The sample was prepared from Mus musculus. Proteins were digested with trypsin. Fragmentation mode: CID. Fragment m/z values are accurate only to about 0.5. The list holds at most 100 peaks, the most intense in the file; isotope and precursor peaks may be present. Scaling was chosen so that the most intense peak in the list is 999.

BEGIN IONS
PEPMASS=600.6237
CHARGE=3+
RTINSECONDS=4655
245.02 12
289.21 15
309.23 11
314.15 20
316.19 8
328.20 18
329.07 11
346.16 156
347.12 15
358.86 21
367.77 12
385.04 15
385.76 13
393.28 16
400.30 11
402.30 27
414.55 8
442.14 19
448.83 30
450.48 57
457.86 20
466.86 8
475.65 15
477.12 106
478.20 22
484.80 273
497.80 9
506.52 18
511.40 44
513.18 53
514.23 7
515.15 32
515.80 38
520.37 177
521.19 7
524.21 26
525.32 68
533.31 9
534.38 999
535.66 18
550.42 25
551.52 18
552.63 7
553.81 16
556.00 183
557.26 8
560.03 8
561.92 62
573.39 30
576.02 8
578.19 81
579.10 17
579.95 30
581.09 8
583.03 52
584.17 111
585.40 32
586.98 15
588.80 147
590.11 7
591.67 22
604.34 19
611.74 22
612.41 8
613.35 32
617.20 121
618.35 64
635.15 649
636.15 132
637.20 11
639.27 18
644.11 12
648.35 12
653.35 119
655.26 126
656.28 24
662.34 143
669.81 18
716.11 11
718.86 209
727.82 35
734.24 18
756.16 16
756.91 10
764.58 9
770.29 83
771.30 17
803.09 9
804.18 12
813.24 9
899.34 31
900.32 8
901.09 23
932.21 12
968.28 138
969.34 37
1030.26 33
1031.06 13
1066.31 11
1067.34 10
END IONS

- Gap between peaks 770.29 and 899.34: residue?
  Observed 129.05, residue mass 129.04, matched to glutamate (E).

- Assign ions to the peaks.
  * 346.16 = y_3
* 402.30 = y_8-H3PO4^2+
* 477.12 = y_4
* 478.20 = y_4 isotope
* 484.80 = b_8-H3PO4^2+
* 513.18 = b_3
* 514.23 = b_3 isotope
* 515.80 = y_9^2+
* 524.21 = y_10-H3PO4^2+
* 534.38 = b_9-H3PO4^2+
* 578.19 = y_5
* 579.10 = y_5 isotope
* 584.17 = b_4
* 611.74 = b_10^2+
* 613.35 = b_11-H3PO4^2+
* 617.20 = y_6-H2O
* 618.35 = y_6-H2O isotope
* 635.15 = y_6
* 636.15 = y_6 isotope
* 653.35 = b_11-H2O^2+
* 655.26 = b_5
* 656.28 = b_5 isotope
* 662.34 = b_11^2+
* 718.86 = b_12-H2O^2+
* 727.82 = b_12^2+
* 770.29 = b_6
* 771.30 = b_6 isotope
* 899.34 = b_7
* 900.32 = b_7 isotope
* 901.09 = y_8
* 1030.26 = y_9

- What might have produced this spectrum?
  #1 [TMT6plex]-GILAADES[Phospho]VGTMGNR, 99%

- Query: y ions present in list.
  y3, y4, y5, y6, y8 and y9.

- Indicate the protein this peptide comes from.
  Fructose-bisphosphate aldolase B (Aldob, Q91Y97), residues 29 to 43.

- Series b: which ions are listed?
  b3, b4, b5, b6, b7, b10, b11 and b12.